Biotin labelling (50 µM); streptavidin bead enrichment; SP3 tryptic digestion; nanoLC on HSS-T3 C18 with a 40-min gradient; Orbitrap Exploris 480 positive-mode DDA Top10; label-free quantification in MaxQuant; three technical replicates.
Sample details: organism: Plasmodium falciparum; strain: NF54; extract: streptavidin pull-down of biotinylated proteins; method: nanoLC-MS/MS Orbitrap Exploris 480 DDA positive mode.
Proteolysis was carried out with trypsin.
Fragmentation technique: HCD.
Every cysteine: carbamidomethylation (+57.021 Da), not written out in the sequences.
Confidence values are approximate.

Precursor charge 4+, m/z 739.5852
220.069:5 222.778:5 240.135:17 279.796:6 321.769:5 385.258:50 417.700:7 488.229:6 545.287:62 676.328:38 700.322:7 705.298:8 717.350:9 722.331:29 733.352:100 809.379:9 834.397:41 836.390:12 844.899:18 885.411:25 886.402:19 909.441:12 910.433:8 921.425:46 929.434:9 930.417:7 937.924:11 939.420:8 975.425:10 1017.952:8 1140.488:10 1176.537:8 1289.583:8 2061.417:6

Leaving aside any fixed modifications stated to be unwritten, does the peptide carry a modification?
No modifications to list.

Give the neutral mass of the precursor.
2954.312 Da, calculated as (m/z − 1.00728) × 4.

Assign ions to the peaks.
y3 +PLR (385.258); y4 +C (545.287); y5 +M (676.328); y6 +G (733.352); y7 +T (834.397); y7^2 (417.700); y8 +S (921.425); y13^2 (705.298); b4 (488.229); b6 +TQ (717.350); b8 +EE (975.425); b11 +SLN (1289.583); b14^2 +KEA (809.379); b15^2 +A (844.899); b16^2 +E (909.441); b17^2 +G (937.924); b18^2 +C (1017.952); b21^2 +STG (1140.488); b2-H2O (240.135); b6-NH3 (700.322); b15-NH3^2 (836.390); b17-NH3^2 (929.434)

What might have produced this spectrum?
EKTETQEESLNKEAAEGCSTGMCPLR (very high, 99%)

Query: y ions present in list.
y3, y4, y5, y6, y7, y8 and y13.